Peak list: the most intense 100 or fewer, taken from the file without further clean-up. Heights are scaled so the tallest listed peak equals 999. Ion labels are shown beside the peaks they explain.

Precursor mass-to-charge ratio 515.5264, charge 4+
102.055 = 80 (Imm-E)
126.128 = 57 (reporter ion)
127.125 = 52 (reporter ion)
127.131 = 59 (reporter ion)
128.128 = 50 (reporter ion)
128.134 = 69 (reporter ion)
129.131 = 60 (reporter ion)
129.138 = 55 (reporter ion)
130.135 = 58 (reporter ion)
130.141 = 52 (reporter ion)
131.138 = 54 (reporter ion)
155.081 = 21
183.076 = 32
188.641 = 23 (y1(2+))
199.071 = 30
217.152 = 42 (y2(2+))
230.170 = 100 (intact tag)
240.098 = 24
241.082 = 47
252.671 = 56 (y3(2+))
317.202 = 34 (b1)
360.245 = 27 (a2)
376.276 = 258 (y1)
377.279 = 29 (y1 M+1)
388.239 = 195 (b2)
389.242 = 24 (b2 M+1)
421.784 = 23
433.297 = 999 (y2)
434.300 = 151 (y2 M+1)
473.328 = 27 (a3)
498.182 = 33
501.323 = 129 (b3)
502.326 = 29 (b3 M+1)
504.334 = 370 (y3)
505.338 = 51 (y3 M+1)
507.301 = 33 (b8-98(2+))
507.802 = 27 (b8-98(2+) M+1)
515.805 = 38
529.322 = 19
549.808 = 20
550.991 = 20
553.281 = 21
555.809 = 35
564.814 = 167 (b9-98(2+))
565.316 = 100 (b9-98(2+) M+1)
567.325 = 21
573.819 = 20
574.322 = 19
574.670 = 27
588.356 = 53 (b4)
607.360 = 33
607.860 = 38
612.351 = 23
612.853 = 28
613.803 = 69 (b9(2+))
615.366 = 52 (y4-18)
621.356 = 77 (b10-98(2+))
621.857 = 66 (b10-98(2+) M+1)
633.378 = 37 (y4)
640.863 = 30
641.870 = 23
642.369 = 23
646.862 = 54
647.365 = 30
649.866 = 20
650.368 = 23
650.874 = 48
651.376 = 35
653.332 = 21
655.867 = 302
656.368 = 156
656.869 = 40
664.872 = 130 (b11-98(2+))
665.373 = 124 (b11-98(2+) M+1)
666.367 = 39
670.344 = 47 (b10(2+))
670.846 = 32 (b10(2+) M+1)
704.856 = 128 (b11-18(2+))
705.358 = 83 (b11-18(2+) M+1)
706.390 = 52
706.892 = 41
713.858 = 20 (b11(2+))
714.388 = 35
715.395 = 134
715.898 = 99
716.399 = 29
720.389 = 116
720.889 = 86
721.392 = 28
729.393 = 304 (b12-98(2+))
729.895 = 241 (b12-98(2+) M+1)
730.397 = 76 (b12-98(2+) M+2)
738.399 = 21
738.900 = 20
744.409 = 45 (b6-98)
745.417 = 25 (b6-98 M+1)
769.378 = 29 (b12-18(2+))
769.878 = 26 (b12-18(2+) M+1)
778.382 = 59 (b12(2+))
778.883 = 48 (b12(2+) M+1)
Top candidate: [TMT6plex]-SALSSS[Phospho]LRDLSEAGK[TMT6plex], probability 0.98
Modified residues: a TMT 6/10/11-plex tag on the N-terminus, phosphorylation on S6 and a TMT 6/10/11-plex tag on K15
Molecular formula: C78[13C]8H150N21[15N]2O32P
Precursor error: +0.0 ppm
Matched intensity: 72%
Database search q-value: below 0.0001
Source protein: IQ motif and SEC7 domain-containing protein 1 (Iqsec1, Q8R0S2)
Position in protein: 918-932
Order not shown by the fragments: S5-D9

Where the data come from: The material is from Mus musculus. Digestion was done with trypsin. Instrument = Orbitrap Fusion Lumos.